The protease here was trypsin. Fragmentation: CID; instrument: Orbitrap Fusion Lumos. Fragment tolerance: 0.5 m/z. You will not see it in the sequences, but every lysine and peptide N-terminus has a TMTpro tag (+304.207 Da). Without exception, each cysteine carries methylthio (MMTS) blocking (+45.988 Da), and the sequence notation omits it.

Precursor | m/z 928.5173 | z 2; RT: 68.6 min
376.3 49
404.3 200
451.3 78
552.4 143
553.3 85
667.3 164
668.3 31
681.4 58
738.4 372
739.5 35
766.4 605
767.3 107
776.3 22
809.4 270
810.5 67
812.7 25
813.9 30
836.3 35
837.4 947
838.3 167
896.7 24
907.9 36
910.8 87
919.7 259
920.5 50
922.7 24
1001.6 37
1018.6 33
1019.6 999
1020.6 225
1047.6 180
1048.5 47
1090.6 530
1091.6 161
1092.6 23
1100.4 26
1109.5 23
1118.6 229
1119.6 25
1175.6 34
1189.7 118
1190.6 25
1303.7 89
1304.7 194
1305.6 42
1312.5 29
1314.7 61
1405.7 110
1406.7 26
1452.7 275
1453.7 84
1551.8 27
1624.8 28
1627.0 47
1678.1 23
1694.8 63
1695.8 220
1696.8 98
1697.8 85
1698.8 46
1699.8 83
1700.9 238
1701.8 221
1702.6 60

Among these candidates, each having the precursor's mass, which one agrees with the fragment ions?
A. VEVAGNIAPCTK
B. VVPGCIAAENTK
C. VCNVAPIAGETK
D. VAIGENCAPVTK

Answer C: VCNVAPIAGETK. How many b and y ions does each candidate match? 6 for A, 8 for B, 21 for C and 6 for D.

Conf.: 0.99
Ion assignments:
- 451.3: y1 +K
- 552.4: y2 +T
- 681.4: y3 +E
- 738.4: y4 +G
- 809.4: y5 +A
- 922.7: y6 +I
- 1019.6: y7 +P
- 1090.6: y8 +A
- 1189.7: y9 +V
- 1303.7: y10 +N
- 1452.7: y11 +C
- 404.3: b1 +V
- 553.3: b2 +C
- 667.3: b3 +N
- 766.4: b4 +V
- 837.4: b5 +A
- 1047.6: b7 +PI
- 1118.6: b8 +A
- 1175.6: b9 +G
- 1304.7: b10 +E
- 1405.7: b11 +T
- 1001.6: y7-H2O
- 376.3: a1
- 919.7: p-H2O^2
- 668.3: b3 M+1
- 739.5: y4 M+1
- 767.3: b4 M+1
- 810.5: y5 M+1
- 838.3: b5 M+1
- 1020.6: y7 M+1
- 1048.5: b7 M+1
- 1091.6: y8 M+1
- 1119.6: b8 M+1
- 1190.6: y9 M+1
- 1305.6: b10 M+1
- 1406.7: b11 M+1
- 1453.7: y11 M+1